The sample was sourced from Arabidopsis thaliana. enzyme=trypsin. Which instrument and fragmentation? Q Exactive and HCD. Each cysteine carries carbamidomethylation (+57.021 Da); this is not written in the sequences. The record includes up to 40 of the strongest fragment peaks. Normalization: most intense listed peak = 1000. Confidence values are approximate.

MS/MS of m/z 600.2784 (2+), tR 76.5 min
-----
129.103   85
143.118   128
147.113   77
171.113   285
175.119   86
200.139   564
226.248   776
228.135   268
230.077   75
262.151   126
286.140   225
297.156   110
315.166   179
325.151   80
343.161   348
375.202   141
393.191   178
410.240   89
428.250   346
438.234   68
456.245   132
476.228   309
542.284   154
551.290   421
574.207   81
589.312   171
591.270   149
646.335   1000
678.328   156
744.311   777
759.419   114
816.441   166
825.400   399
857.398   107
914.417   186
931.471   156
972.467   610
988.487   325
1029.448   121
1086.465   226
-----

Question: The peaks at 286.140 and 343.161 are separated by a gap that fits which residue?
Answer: Observed 57.021, residue mass 57.021, matched to glycine (G).

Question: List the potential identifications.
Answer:
  LGDGLGLT[Phospho]MSR, good, 95%

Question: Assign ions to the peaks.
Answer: 143.12 is a2, 171.11 is b2, 175.12 is y1, 228.14 is int GLG, 230.08 is int GDG, 262.15 is y2, 286.14 is b3, 315.17 is a4, 325.15 is b4-H2O, 343.16 is b4, 393.19 is y3, 428.25 is a5, 438.23 is b5-H2O, 456.25 is b5, 476.23 is y4-H3PO4, 551.29 is parent-H3PO4^2, 574.21 is y4, 589.31 is y5-H3PO4, 591.27 is parent-H2O^2, 646.34 is y6-H3PO4, 744.31 is y6, 759.42 is y7-H3PO4, 816.44 is y8-H3PO4, 857.40 is y7, 914.42 is y8, 931.47 is y9-H3PO4, 988.49 is y10-H3PO4, 1029.45 is y9, 1086.47 is y10